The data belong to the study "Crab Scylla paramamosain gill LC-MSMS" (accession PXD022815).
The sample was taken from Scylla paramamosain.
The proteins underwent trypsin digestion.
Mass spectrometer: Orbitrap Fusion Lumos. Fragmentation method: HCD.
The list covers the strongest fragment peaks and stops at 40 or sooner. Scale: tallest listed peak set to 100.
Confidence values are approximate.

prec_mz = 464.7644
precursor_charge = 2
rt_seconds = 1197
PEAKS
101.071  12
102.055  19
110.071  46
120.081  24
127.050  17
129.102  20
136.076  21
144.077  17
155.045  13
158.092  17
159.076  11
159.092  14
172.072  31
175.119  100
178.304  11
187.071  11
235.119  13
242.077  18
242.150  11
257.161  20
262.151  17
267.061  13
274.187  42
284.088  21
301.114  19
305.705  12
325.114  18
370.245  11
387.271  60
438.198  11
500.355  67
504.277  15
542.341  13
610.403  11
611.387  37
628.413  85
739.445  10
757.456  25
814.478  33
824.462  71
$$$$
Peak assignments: [(175.119, "y1 +R"), (274.187, "y2 +V"), (387.271, "y3 +L"), (500.355, "y4 +L"), (628.413, "y5 +Q"), (757.456, "y6 +E"), (814.478, "y7 +G"), (172.072, "b2 +NG"), (301.114, "b3 +E"), (158.092, "y1-NH3"), (257.161, "y2-NH3"), (370.245, "y3-NH3"), (611.387, "y5-NH3"), (739.445, "y6-H2O"), (155.045, "b2-NH3"), (284.088, "b3-NH3"), (144.077, "a2"), (159.076, "int(GE-CO)"), (187.071, "int(GE)"), (242.150, "int(QL)"), (101.071, "imm(Q)"), (102.055, "imm(E)")]
Putative peptide: NGEQLLVR
Estimated confidence: 99%
Chemical formula: C39H69N13O13
Theoretical neutral mass: 927.5138 Da
Error: +0.5 ppm
Share of listed intensity explained: 65%
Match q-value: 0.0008
From protein: EGF-like domain-containing protein (O3P69_018879, A0AAW0SV96)
Position in protein: 186-193
Taxon: Scylla paramamosain
Measured neutral mass: 927.514 Da
Order not shown by the fragments: none